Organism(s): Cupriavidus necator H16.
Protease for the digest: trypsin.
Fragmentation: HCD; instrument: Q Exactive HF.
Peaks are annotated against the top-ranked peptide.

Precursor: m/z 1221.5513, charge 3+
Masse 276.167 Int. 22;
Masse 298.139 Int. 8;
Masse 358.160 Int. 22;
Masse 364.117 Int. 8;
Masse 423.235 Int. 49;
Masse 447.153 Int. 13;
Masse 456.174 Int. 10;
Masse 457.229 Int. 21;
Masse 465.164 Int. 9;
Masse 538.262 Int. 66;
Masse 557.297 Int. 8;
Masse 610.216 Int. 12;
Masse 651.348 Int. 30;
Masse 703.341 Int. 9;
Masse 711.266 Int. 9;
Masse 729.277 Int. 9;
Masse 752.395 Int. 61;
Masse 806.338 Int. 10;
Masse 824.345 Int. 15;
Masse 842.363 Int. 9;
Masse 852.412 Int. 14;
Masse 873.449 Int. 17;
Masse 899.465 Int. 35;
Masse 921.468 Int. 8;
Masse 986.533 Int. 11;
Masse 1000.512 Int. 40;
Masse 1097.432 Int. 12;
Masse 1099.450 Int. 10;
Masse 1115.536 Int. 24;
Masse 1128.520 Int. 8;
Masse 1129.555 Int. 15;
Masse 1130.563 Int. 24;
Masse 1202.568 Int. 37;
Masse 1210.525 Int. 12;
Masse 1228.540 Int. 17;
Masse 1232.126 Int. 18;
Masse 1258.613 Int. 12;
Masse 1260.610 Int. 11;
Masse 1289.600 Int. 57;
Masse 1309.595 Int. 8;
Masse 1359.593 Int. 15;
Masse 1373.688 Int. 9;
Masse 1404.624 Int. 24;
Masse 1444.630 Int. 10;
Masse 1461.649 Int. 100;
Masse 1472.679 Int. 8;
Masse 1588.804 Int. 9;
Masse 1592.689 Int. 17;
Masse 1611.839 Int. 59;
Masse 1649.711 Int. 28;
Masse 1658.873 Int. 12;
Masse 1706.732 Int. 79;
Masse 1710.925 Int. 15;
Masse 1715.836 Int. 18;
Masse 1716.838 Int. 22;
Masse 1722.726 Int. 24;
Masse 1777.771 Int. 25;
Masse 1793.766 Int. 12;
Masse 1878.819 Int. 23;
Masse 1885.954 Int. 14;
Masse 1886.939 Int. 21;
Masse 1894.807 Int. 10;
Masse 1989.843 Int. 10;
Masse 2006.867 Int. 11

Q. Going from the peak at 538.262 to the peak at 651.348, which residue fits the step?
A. Measured gap 113.086 versus residue mass 113.084: a match to leucine or isoleucine (L/I).

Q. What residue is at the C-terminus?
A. Residue: arginine (R).

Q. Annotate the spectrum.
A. 276.17 (y2); 423.24 (y3); 538.26 (y4); 651.35 (y5); 752.40 (y6); 899.47 (y7); 1000.51 (y8); 1115.54 (y9); 1202.57 (y10); 1289.60 (y11); 1404.62 (y12); 1461.65 (y13); 1592.69 (y14); 1649.71 (y15); 1706.73 (y16); 1777.77 (y17); 1878.82 (y18); 2006.87 (y19); 364.12 (b3); 465.16 (b4); 729.28 (b6); 842.36 (b7); 1228.54 (b11); 1444.63 (y13-NH3); 1989.84 (y19-NH3); 447.15 (b4-H2O); 610.22 (b5-H2O); 711.27 (b6-H2O); 824.35 (b7-H2O); 1210.53 (b11-H2O); 1309.60 (b12-H2O)

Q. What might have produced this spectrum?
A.
- SEM[+15.9949]TYTLSDAIVESIQTAGGMGDSSDTFTLDFTR (secure, 99%)

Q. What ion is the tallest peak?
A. Identity of m/z 1461.649: y13 - the last 13 residues (GDSSDTFTLDFTR), charge 1+.

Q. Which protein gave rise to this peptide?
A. Type VI secretion system tube protein Hcp (H16_B2432, Q0JYG0), residues 98 to 131.